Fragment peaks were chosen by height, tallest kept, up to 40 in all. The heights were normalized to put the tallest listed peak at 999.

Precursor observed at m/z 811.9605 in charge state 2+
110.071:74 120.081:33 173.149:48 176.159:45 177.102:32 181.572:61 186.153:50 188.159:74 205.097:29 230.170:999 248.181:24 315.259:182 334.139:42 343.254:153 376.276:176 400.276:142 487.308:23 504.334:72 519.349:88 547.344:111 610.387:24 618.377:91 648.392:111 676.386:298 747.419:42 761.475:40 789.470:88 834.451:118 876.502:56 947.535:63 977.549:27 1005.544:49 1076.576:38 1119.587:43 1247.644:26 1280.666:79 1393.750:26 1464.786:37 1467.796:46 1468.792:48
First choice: (+229.16)-IGFEISENQK(+229.16) [0.99]
Modifications: a TMT 6/10/11-plex tag on the N-terminus and a TMT 6/10/11-plex tag on K10
Elemental formula: C67[13C]8H121N15[15N]2O22
Calculated mass: 1621.9081 Da
Mass error: -1.0 ppm
Matched intensity: 85%
Bonds covered: 9 of 9
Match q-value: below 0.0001
From protein: Rho guanine nucleotide exchange factor 9 (Arhgef9, Q3UTH8)
Residues: 433-442
Organism: Mus musculus
Assigned peaks:
110.071 74 unassigned
120.081 33 imm F
173.149 48 unassigned
176.159 45 unassigned
177.102 32 internal GF-CO
181.572 61 unassigned
186.153 50 unassigned
188.159 74 unassigned
205.097 29 internal GF
230.170 999 intact tag
248.181 24 unassigned
315.259 182 a1
334.139 42 internal GFE
343.254 153 b1
376.276 176 y1
400.276 142 b2
487.308 23 y2-NH3
504.334 72 y2
519.349 88 a3
547.344 111 b3
610.387 24 unassigned
618.377 91 y3
648.392 111 a4
676.386 298 b4
747.419 42 y4
761.475 40 a5
789.470 88 b5
834.451 118 y5
876.502 56 b6
947.535 63 y6
977.549 27 a7
1005.544 49 b7
1076.576 38 y7
1119.587 43 b8
1247.644 26 b9
1280.666 79 y9
1393.750 26 unassigned
1464.786 37 unassigned
1467.796 46 unassigned
1468.792 48 unassigned

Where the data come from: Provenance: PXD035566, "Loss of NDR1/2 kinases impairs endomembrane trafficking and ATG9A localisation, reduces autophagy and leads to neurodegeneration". The sample originates from Mus musculus. Experimental condition: strain: C57BL/6J background; material: hippocampus; time: postnatal day 20; extract: total proteome (phospho-enrichment flow-through), high-pH reversed-phase fraction; tmt mix: 5 control and 5 Ndr1/2 double knockout hippocampi; fraction: high-pH fraction 4. Cleavage enzyme: trypsin. The fragmentation method was HCD, and the measurements were made on Orbitrap Eclipse.